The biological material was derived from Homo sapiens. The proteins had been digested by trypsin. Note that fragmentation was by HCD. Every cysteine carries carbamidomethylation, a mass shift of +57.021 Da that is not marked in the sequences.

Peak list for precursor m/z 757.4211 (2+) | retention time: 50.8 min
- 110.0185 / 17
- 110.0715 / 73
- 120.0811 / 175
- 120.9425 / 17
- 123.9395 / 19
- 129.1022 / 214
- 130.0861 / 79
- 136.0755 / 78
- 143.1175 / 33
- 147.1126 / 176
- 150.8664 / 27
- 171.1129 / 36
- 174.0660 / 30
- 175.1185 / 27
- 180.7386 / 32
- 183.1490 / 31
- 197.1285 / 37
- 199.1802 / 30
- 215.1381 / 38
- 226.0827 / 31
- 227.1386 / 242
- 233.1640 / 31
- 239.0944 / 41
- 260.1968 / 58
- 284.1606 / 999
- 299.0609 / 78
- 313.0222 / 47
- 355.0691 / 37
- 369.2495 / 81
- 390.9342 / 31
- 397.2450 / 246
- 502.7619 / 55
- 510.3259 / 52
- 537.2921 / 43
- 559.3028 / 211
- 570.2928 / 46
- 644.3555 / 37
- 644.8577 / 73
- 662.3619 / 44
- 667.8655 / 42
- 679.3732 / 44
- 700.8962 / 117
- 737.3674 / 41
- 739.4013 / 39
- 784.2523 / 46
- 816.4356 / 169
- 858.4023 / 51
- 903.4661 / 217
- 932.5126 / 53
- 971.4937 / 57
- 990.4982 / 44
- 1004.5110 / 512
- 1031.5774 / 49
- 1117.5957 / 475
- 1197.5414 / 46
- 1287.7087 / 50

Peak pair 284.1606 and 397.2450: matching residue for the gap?
Subtraction gives 113.0844, which matches the residue mass of leucine or isoleucine (L/I) (113.0841).

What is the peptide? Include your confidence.
  (+42.01)-ALGILTSHQSGFLK - firm, 99%

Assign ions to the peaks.
147.1126 y_1, 260.1968 y_2, 679.3732 y_6, 816.4356 y_7, 903.4661 y_8, 1004.5110 y_9, 502.7619 y_9^2, 1117.5957 y_10, 559.3028 y_10^2, 1287.7087 y_12, 644.3555 y_12^2, 700.8962 y_13^2, 227.1386 b_2, 284.1606 b_3, 397.2450 b_4, 510.3259 b_5, 129.1022 y_1-H2O, 130.0861 y_1-NH3, 369.2495 a_4, 143.1175 internal-LG-CO, 171.1129 internal-LG, 197.1285 internal-LT-H2O, 215.1381 internal-LT, 110.0715 immonium H, 120.0811 immonium F

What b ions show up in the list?
b2, b3, b4 and b5.

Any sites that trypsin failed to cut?
No missed cleavages.